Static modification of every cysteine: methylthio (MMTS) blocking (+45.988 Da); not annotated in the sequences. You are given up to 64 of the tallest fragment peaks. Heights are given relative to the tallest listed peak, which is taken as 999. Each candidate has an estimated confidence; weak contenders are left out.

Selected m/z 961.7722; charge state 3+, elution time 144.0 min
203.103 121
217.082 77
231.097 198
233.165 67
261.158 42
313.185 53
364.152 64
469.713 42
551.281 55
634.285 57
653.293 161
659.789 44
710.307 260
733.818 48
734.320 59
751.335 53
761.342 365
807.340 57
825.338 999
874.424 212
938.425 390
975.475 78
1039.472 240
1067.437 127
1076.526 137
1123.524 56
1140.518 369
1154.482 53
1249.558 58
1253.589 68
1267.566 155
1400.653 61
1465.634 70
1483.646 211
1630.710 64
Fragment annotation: a2 at 203.103 | internal SE at 217.082 | b2 at 231.097 | internal FI-CO at 233.165 | internal FI at 261.158 | internal EFS at 364.152 | y9 2+ at 469.713 | b11 2+ at 634.285 | y6 at 653.293 | y7 at 710.307 | b13-NH3 2+ at 733.818 | b13-NH3 2+ isotope at 734.320 | y8-CH4SO at 761.342 | y8-H2O at 807.340 | y8 at 825.338 | y9-CH4SO at 874.424 | y9 at 938.425 | y10-CH4SO at 975.475 | y10 at 1039.472 | b9 at 1067.437 | y11-CH4SO at 1076.526 | y11 at 1140.518 | b10 at 1154.482 | b11-H2O at 1249.558 | y12 at 1253.589 | b11 at 1267.566 | y13 at 1400.653 | b13-H2O at 1465.634 | b13 at 1483.646 | b14 at 1630.710
Possible identities:
1. TETSDEKEFSISEFITTIN(deam)GSSNM(ox)AK: 90%
Modifications: deamidation on N19 and oxidation on M24 | Explained intensity: 95% | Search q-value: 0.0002 | Taxon: Saccharomyces cerevisiae | Precursor neutral mass: 2882.295 Da | Residues the ladder does not order: T1-E2, T3-F9, S12-E13, S21-K26

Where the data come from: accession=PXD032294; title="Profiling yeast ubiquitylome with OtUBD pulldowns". The specimen is from Saccharomyces cerevisiae. The sample: material: whole cell lysate, affinity pulldown eluate; medium: YPD; time: mid-exponential phase. For digestion, trypsin was used. Run on Q Exactive.